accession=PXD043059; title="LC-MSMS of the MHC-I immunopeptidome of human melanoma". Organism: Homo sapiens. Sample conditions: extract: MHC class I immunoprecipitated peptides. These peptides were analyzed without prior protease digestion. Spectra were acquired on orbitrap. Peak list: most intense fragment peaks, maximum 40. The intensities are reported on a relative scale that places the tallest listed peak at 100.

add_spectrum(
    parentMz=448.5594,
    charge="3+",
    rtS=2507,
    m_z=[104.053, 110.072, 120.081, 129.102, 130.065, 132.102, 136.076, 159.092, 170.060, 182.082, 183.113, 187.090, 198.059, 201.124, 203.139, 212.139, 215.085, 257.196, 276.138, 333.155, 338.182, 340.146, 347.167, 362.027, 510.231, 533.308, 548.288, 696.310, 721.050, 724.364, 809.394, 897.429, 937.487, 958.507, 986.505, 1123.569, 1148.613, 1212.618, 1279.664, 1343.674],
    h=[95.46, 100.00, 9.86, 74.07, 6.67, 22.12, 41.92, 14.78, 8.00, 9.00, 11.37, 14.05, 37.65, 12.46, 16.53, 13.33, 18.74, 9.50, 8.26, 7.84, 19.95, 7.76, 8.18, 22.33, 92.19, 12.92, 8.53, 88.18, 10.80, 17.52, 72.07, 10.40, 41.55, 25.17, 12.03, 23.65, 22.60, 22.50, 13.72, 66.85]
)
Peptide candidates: {"M(+15.99)MKKLWGDRY": "55%", "MM(+15.99)KKLWGDRY": "40%"}
Protein match: Elongation factor 2 (EEF2, P13639) | Protein positions: 256-265 | Protein's organism: Homo sapiens | Neutral mass: 1342.656 Da
Labelled peaks, assuming the first: immonium M (104.053) | y4 (510.231) | y5 (696.310) | y6 (809.394) | immonium Y (136.076) | y7 (937.487) | y2 (338.182) | b2-CH4SO (215.085) | immonium W (159.092) | KK internal (257.196) | y1 (182.082) | y5-NH3++ (340.146)